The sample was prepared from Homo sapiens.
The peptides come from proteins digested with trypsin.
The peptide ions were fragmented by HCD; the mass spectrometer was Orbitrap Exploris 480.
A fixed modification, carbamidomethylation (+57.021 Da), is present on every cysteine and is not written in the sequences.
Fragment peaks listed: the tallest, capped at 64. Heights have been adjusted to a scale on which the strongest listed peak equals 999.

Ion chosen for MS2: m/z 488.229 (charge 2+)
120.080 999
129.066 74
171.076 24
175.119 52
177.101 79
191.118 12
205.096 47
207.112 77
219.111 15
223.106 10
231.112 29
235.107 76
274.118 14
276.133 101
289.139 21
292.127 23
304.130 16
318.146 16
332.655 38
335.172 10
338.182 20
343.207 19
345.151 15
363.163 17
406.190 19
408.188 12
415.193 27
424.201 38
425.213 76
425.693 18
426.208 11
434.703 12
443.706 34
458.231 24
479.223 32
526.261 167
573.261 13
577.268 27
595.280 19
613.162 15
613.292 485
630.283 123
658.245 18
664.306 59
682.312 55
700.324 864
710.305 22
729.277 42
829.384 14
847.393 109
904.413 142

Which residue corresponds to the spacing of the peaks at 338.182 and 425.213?
Subtraction gives 87.031, which matches the residue mass of serine (S) (87.032).

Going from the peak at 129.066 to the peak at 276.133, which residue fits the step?
A gap of 147.067 fits phenylalanine (F), residue mass 147.068.

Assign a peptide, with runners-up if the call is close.
AGFSSTSYR (very strong, 99%)

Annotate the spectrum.
175.119 is y1; 338.182 is y2; 425.213 is y3; 526.261 is y4; 613.292 is y5; 700.324 is y6; 847.393 is y7; 424.201 is y7++; 904.413 is y8; 129.066 is b2; 276.133 is b3; 363.163 is b4; 408.188 is y3-NH3; 595.280 is y5-H2O; 682.312 is y6-H2O; 829.384 is y7-H2O; 415.193 is y7-H2O++; 443.706 is y8-H2O++; 345.151 is b4-H2O; 335.172 is a4; 479.223 is precursor-H2O++; 177.101 is int. GF-CO; 205.096 is int. GF; 207.112 is int. FS-CO; 235.107 is int. FS; 274.118 is int. GFS-H2O; 292.127 is int. GFS; 120.080 is imm. F

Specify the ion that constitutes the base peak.
The peak at m/z 120.080 is imm. F: the immonium ion of phenylalanine.

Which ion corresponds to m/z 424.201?
m/z 424.201 represents y7++, namely the last 7 residues (FSSTSYR), charge 2+.

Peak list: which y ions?
y1, y2, y3, y4, y5, y6, y7 and y8.